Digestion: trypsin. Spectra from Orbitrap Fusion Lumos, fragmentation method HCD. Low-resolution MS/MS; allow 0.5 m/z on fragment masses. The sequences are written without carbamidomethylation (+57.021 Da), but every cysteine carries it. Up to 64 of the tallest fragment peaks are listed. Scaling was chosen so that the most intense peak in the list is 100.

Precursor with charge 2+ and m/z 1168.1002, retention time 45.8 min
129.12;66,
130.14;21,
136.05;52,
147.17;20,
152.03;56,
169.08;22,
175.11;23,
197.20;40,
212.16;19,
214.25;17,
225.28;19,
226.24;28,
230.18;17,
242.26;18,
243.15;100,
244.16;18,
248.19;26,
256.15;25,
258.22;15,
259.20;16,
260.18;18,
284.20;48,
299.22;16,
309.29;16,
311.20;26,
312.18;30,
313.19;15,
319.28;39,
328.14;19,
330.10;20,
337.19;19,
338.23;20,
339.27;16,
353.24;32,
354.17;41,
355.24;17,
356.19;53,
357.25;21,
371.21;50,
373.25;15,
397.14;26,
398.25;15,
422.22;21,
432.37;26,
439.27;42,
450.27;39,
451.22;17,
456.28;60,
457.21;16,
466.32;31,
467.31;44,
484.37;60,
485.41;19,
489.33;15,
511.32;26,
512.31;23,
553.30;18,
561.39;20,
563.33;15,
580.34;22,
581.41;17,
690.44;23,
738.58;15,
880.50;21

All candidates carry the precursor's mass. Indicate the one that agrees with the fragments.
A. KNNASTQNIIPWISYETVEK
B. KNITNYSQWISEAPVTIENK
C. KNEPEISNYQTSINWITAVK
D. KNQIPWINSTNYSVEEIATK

Best fit: D
Tally of matched b and y ions: 3 for A, 4 for B, 2 for C and 11 for D.

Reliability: 0.99
Identified fragments: 147.17 = y(1) | 248.19 = y(2) | 319.28 = y(3) | 432.37 = y(4) | 561.39 = y(5) | 690.44 = y(6) | 243.15 = b(2) | 371.21 = b(3) | 484.37 = b(4) | 581.41 = b(5) | 880.50 = b(7) | 129.12 = y(1)-18 | 230.18 = y(2)-18 | 226.24 = b(2)-17 | 353.24 = b(3)-18 | 354.17 = b(3)-17 | 466.32 = b(4)-18 | 467.31 = b(4)-17 | 563.33 = b(5)-18 | 553.30 = a(5) | 136.05 = immonium Y | 485.41 = b(4) isotope